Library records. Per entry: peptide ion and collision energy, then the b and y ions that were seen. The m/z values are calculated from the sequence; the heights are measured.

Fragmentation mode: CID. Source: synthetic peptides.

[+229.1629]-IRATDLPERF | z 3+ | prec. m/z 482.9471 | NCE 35
250.1813 3 b2 2+
274.6450 3 y4 2+
322.1874 12 y2
393.7372 100 b5 2+
450.2792 14 b6 2+
451.2299 3 y3
498.8056 2 b7 2+
548.2827 17 y4
552.7935 3 y9 2+
563.3269 31 b8 2+
641.3774 2 b9 2+
661.3668 33 y5

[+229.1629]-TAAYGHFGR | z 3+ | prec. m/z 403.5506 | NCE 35
175.1190 5 y1
232.1404 18 y2
258.6375 48 y4 2+
287.1483 34 y5 2+
331.2179 4 b1
368.6799 22 y6 2+
379.2088 100 y3
415.7216 22 b6 2+
439.7170 2 y8 2+
473.2921 82 b3
489.2558 8 b7 2+
516.2678 28 y4
517.7665 10 b8 2+
573.2892 38 y5
636.3555 22 b4
693.3769 60 b5
736.3525 4 y6

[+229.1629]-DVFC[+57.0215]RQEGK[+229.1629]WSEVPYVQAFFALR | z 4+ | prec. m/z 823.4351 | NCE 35
345.1971 4 b1
359.2401 1 y3
444.2656 1 b2
454.2365 3 b5 2+
506.3085 5 y4
518.2658 2 b6 2+
526.9536 1 b9 3+
582.7871 9 b7 2+
588.9800 2 b10 3+
591.3340 2 b3
606.3322 5 y10 2+
617.9907 7 b11 3+
653.3770 13 y5
655.8664 6 y11 2+
661.0049 100 b12 3+
694.0277 26 b13 3+
720.3877 2 y12 2+
724.4141 19 y6
726.3787 10 b14 3+
751.3646 2 b4
752.7386 1 y17 3+
780.7331 55 b15 3+
789.9268 2 b9 2+
795.4249 1 y18 3+
813.7559 4 b16 3+
847.4586 3 y19 3+
852.4727 26 y7
856.9434 48 y14 2+
880.1211 32 b18 3+
882.9664 2 b10 2+
900.8021 1 y20 3+
926.4824 3 b11 2+
929.1439 10 b19 3+
949.8249 2 y21 3+
951.5411 17 y8
978.1667 3 b20 3+
982.8477 13 y22 3+
991.0037 32 b12 2+
1001.8458 12 b21 3+
1039.5404 2 b22 3+
1040.5380 24 b13 2+
1064.0831 9 y16 2+
1114.6044 7 y9
1128.6044 2 y17 2+
1164.5669 1 b7
1170.5959 8 b15 2+
1192.6337 3 y18 2+
1211.6571 36 y10
1220.1302 5 b16 2+
1221.5884 3 b8
1310.7256 5 y11
1319.6781 1 b18 2+

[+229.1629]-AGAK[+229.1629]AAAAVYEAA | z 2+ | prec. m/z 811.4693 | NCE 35
429.2659 4 b3
464.8026 11 b6 2+
500.3212 21 b7 2+
535.8398 54 b8 2+
585.3740 73 b9 2+
666.9056 46 b10 2+
731.4269 100 b11 2+
766.9455 64 b12 2+
786.5238 2 b4
857.5609 2 b5
928.5980 4 b6
999.6351 6 b7
1070.6722 8 b8
1169.7407 10 b9
1193.6727 1 y10
1321.7313 2 y12
1332.8040 2 b10

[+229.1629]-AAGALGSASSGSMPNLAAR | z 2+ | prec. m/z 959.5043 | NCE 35
301.2073 8 b1
317.1932 20 y3
372.2444 12 b2
429.2659 22 b3
430.2773 6 y4
458.7371 4 y9 2+
500.3030 41 b4
544.3202 4 y5
545.7691 2 y11 2+
581.2877 4 y12 2+
613.3871 25 b5
624.8037 6 y13 2+
641.3729 22 y6
670.4086 16 b6
709.8564 4 y15 2+
745.3750 4 y16 2+
757.4406 18 b7
772.4134 12 y7
773.8857 10 y17 2+
809.4043 14 y18 2+
828.4777 18 b8
859.4454 33 y8
915.5097 100 b9
916.4669 24 y9
1002.5417 8 b10
1003.4990 16 y10
1059.5632 8 b11
1090.5310 22 y11
1146.5952 14 b12
1161.5681 20 y12
1248.6001 12 y13
1277.6357 22 b13
1305.6216 49 y14
1374.6885 4 b14
1418.7057 24 y15
1488.7314 4 b15
1489.7428 8 y16
1546.7642 16 y17
1601.8154 4 b16
1617.8013 16 y18
1672.8525 4 b17
1743.8896 14 b18

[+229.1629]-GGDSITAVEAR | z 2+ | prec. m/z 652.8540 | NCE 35
246.1561 57 y2
287.1917 3 b1
344.2131 3 b2
375.1987 2 y3
459.2401 100 b3
474.2671 3 y4
545.3042 6 y5
546.2721 15 b4
646.3519 8 y6
659.3562 10 b5
759.4359 6 y7
760.4039 15 b6
831.4410 31 b7
846.4680 95 y8
930.5094 30 b8
961.4949 2 y9
1018.5164 5 y10
1059.5520 95 b9
1130.5891 16 b10

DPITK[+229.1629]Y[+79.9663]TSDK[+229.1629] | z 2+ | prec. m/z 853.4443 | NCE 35
376.2757 13 y1
491.3027 1 y2
578.3347 2 y3
640.3386 1 y6 2+
679.3824 1 y4
690.8624 8 y7 2+
747.4045 25 y8 2+
784.4766 3 b5
795.9308 100 y9 2+
922.4120 1 y5
1215.5859 3 b8
1330.6129 6 b9

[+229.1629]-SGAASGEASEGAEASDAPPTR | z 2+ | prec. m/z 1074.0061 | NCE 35
317.2022 1 b1
373.2194 2 y3
374.2237 3 b2
445.2608 9 b3
470.2722 15 y4
516.2979 9 b4
541.3093 100 y5
603.3300 8 b5
656.3362 3 y6
660.3514 5 b6
743.3682 3 y7
789.3940 25 b7
814.4053 17 y8
860.4312 15 b8
943.4479 5 y9
947.4631 10 b9
1014.4850 3 y10
1076.5057 4 b10
1133.5272 4 b11
1200.5491 5 y12
1204.5643 9 b12
1287.5812 11 y13
1333.6069 17 b13
1358.6183 16 y14
1404.6440 7 b14
1487.6609 2 y15
1491.6760 2 b15
1544.6824 8 y16
1606.7030 86 b16
1631.7144 7 y17
1677.7401 16 b17
1702.7515 4 y18
1773.7886 1 y19
1774.7928 2 b18
1830.8101 3 y20
1972.8933 1 b20

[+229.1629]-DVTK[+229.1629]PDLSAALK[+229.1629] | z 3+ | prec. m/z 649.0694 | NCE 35
345.1971 6 b1
376.2757 11 y1
416.2787 2 y6 2+
444.2656 3 b2
451.7892 9 b4 2+
473.7922 2 y7 2+
489.3598 6 y2
522.3185 2 y8 2+
545.3132 2 b3
557.8290 100 b6 2+
560.3969 7 y3
614.3711 11 b7 2+
631.4340 7 y4
657.8871 4 b8 2+
693.4056 7 b9 2+
700.9475 3 y9 2+
718.4661 7 y5
728.9242 9 b10 2+
751.4713 6 y10 2+
785.4662 5 b11 2+
801.0056 11 y11 2+
831.5501 50 y6
902.5712 1 b4
1043.6299 8 y8
1114.6509 1 b6

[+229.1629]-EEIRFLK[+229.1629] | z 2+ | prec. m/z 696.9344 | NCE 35
359.2128 19 b1
376.2757 30 y1
379.2239 5 b4 2+
453.3103 100 y5 2+
488.2554 46 b2
489.3598 24 y2
509.3002 17 b6 2+
517.8316 93 y6 2+
601.3395 12 b3
636.4282 40 y3
757.4406 16 b4
792.5293 7 y4
904.5090 9 b5
905.6134 47 y5
1017.5930 23 b6
1034.6560 13 y6